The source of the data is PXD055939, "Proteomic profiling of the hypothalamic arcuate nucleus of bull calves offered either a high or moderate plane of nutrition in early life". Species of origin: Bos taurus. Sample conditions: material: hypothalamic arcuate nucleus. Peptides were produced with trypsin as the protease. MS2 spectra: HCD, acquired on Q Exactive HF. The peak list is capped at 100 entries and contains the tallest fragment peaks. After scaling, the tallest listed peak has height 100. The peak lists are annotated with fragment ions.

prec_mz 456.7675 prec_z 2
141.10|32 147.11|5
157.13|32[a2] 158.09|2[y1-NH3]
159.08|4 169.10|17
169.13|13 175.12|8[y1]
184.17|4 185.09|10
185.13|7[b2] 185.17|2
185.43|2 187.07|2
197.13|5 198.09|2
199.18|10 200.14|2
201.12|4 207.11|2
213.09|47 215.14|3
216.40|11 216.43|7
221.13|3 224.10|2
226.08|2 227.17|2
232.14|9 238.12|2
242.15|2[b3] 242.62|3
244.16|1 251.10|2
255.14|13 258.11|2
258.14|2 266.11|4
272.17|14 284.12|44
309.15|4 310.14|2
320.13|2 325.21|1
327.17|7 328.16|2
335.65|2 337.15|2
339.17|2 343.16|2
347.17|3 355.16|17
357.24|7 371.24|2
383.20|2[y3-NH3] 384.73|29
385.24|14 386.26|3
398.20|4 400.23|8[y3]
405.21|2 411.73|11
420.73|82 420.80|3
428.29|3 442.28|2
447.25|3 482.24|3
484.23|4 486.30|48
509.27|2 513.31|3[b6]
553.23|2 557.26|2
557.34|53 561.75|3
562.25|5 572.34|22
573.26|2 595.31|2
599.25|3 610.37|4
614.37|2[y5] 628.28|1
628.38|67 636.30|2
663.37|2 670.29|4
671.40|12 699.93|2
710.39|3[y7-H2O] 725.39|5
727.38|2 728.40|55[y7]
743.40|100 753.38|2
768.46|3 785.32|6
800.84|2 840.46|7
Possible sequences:
1) AIGGTLPQR | probable, 85%
2) AIGGTLQPR | unlikely, 5%
Two adjacent residues could be the other way round.
Mods: none
Molecular formula: C39H69N13O12
Calculated monoisotopic mass: 911.5189 Da
Mass error: +1.7 ppm
Intensity explained: 13%
Precursor neutral mass: 911.520 Da
Order not shown by the fragments: A1-I2, T5-L6, P7-Q8
Further peaks fit a co-eluting peptide: APDAATLPR (2+, m/z 456.25): 169.10 = b2, 272.17 = y2, 284.12 = b3, 355.16 = b4, 486.30 = y4, 557.34 = y5, 628.38 = y6, 743.40 = y7, 840.46 = y8